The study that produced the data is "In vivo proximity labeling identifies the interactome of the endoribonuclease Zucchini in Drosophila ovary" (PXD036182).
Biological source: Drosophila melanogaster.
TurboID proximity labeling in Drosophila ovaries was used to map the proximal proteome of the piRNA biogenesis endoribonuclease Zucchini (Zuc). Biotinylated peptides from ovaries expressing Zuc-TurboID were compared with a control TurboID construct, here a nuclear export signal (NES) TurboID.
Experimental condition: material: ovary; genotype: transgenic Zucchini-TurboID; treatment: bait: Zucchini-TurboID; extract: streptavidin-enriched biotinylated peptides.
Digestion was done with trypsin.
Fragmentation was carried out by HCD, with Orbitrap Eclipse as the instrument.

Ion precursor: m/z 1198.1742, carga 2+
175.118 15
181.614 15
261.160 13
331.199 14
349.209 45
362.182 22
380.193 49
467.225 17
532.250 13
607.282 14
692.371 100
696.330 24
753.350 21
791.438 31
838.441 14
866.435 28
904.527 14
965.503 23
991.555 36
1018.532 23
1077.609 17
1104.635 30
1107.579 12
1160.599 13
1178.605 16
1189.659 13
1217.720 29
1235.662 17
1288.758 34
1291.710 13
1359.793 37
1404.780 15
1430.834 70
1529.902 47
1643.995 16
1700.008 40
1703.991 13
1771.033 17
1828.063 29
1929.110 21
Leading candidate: EIHSTGAGLVAAALISIVPGYISR
Assignment confidence: near certain, 99%
Theoretical neutral mass: 2394.3271 Da; Precursor mass error: +2.8 ppm; Explained intensity: 83%; Bonds covered: 17 of 23; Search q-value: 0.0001; Residues whose order the peaks leave open: E1-H3, P19-S23
Annotated peaks:
- y1, 175.118
- b3-18, 362.182
- b3, 380.193
- b4, 467.225
- b6-18, 607.282
- y6, 692.371
- b7, 696.330
- b8, 753.350
- y7, 791.438
- a9, 838.441
- b9, 866.435
- y8, 904.527
- b10, 965.503
- y9, 991.555
- b11-18, 1018.532
- y10, 1104.635
- b12, 1107.579
- b13-18, 1160.599
- b13, 1178.605
- precursor-17^2, 1189.659
- y11, 1217.720
- y12, 1288.758
- y13, 1359.793
- b15, 1404.780
- y14, 1430.834
- y15, 1529.902
- y17, 1700.008
- y18, 1771.033
- y19, 1828.063
- y20, 1929.110